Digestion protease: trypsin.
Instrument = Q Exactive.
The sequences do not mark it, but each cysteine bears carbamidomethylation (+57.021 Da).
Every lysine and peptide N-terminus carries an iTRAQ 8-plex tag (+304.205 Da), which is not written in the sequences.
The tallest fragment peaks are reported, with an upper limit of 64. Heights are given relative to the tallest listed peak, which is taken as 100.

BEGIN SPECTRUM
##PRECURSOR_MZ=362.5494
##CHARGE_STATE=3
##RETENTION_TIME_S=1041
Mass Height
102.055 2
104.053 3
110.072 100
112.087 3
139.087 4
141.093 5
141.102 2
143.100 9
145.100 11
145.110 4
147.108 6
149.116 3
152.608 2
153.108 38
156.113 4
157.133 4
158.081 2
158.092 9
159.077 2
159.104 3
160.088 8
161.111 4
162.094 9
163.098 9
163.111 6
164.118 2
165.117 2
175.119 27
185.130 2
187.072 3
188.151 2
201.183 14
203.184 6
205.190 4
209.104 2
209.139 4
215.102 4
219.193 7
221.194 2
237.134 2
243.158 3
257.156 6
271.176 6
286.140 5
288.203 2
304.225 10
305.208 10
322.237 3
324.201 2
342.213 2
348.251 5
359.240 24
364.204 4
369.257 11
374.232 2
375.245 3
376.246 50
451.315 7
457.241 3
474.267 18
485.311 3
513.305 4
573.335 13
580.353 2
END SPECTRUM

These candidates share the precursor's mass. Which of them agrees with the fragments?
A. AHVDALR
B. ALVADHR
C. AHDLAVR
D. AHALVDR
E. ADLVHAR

Candidate A. Matched b and y ions: 9 for A, 2 for B, 5 for C, 5 for D and 2 for E.

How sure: 99%
Annotated peaks: Imm-H = 110.072, Imm-R-NH3 = 112.087, AL-CO internal = 157.133, y1-NH3 = 158.092, DA-CO internal = 159.077, y1 = 175.119, AL internal = 185.130, DA internal = 187.072, HV-CO internal = 209.139, VD internal = 215.102, HV internal = 237.134, b2++ = 257.156, y2-NH3 = 271.176, VDA internal = 286.140, y2 = 288.203, y3-NH3 = 342.213, a1 = 348.251, y3 = 359.240, b4++ = 364.204, b1 = 376.246, y4-NH3 = 457.241, y4 = 474.267, a2 = 485.311, b2 = 513.305, y5 = 573.335